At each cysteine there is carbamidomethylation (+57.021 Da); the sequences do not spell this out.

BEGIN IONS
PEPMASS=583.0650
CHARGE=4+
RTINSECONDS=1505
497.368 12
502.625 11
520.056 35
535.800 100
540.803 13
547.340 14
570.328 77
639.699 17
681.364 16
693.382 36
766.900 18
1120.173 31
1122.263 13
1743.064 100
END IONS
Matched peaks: 570.33 y(5), 693.38 b(14) 2+, 766.90 b(15) 2+, 681.36 y(6)-NH3
Match: GKPPRPVPLSPSDGM[Oxidation]VQPTQPK (confidence 0.60)
Precursor neutral mass: 2328.231 Da

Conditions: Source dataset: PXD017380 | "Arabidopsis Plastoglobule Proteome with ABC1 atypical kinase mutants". The sample originates from Arabidopsis thaliana. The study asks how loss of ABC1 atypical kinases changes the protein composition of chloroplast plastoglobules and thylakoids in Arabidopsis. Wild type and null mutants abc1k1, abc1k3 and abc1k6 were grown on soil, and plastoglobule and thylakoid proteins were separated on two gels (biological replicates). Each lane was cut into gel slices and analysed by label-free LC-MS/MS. The sample: strain: Col-0; time: 2.5 weeks growth; medium: soil, 16 hour photoperiod. Digestion enzyme: trypsin. Data acquired on Q Exactive.